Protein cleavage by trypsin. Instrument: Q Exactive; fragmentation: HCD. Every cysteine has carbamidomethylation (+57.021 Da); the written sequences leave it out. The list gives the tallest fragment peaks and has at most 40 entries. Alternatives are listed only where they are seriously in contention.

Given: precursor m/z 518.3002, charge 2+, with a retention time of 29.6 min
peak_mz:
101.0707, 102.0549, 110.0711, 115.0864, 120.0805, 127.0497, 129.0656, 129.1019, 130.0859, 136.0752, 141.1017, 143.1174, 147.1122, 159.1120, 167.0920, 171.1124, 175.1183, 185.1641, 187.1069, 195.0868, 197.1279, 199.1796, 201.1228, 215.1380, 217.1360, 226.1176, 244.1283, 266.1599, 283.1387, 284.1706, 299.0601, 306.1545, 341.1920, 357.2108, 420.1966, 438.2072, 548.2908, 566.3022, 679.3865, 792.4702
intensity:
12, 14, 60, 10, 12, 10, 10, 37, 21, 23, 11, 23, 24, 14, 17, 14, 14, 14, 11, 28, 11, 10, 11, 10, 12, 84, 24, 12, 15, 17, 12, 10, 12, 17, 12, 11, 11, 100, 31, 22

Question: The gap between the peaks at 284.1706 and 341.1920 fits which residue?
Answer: Spacing 57.0214 -> glycine (G), residue mass 57.0215.

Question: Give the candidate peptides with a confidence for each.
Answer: GSVLLPQGHK
Assignment confidence: 0.99

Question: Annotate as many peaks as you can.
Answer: y5 at 566.3022, b3-18 at 226.1176, imm. H at 110.0711, y1-18 at 129.1019, y6 at 679.3865, int. GH at 195.0868, y1 at 147.1122, b3 at 244.1283, y7 at 792.4702, y1-17 at 130.0859, int. GH-28 at 167.0920, b4 at 357.2108, y2 at 284.1706, int. PQG at 283.1387, int. SV-28 at 159.1120, y3 at 341.1920, int. PQGH at 420.1966, imm. Q at 101.0707, y2-18 at 266.1599, int. SV at 187.1069, b2-18 at 127.0497

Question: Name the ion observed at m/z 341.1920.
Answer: m/z 341.1920: y3, the last 3 residues (GHK), charge 1+.

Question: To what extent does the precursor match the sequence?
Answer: Error in ppm: -1.4 (calculated m/z 518.3009).